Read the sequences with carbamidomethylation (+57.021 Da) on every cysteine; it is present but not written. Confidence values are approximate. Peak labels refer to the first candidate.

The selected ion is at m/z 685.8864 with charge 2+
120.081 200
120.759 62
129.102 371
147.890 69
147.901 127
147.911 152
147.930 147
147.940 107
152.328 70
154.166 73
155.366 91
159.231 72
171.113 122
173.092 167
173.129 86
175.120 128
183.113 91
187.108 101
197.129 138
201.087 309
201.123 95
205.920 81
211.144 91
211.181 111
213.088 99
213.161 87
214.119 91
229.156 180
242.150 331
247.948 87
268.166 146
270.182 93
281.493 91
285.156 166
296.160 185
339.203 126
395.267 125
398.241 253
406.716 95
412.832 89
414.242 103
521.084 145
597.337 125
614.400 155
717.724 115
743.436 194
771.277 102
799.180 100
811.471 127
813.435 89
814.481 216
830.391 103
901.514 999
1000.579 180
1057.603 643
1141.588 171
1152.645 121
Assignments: y1 = 175.120, y5 = 614.400, y6 = 743.436, y7 = 814.481, y8 = 901.514, y9 = 1000.579, y10 = 1057.603, b2 = 201.087, b3-H2O = 296.160, a2 = 173.092, internal-AIG = 242.150, internal-IGV = 270.182
Hits:
- EAIGVSAEVINLR | confident
PTMs: none | Theoretical neutral mass: 1369.7565 Da | Precursor error: +1.3 ppm | Backbone bonds with an ion: 8 of 12 | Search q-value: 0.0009 | Taxon: Caenorhabditis elegans | Measured neutral mass: 1369.758 Da

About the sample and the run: Material from Caenorhabditis elegans was analysed. The sample: strain: syp-4::ha(ie29); gfp::cosa-1(meIs8); genotype: HA-tagged SYP-4, GFP-tagged COSA-1; material: meiotic nuclei from germline; time: young adult (48 hours after L1); medium: peptone-enriched nematode growth medium with E. coli OP50; treatment: bait: anti-HA antibody (SYP-4::HA); extract: anti-HA immunoprecipitation, in-gel digestion. Protein cleavage by chymotrypsin.